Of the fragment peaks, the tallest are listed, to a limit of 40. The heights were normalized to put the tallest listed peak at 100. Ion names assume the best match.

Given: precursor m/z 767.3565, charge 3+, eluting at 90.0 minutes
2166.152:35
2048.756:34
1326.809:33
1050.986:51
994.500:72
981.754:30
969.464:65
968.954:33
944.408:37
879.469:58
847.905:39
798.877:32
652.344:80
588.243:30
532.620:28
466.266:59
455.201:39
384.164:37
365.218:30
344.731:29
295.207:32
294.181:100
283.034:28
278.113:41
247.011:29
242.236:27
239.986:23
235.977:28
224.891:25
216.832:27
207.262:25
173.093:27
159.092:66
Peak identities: y2 +FK at 294.181; y3 +A at 365.218; y4 +T at 466.266; y5 +W at 652.344; y7 +IN at 879.469; y8 +D at 994.500; y14++ at 847.905; y16++ +NQ at 968.954; b5-H2O at 588.243; a2 at 173.093; int YN at 278.113; immonium W at 159.092
First choice: EAYNQVRDDNTDINWTAFK
Match probability: 0.90
Other contenders: -
Modified residues: none
Error: -1.2 ppm
Share of listed intensity explained: 48%
From protein: Coactosin-like protein (COTL1, A0A671UQZ4)
Taxon: Sparus aurata
Measured neutral mass: 2299.048 Da
Order taken from the database: E1-Y3, N4-Q5, V6-T11, I13-N14, F18-K19

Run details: Organism of origin: Sparus aurata. Experimental condition: material: liver; trial: overcrowding; time: 54 days. enzyme=trypsin. Mass spectrometer used: Q Exactive.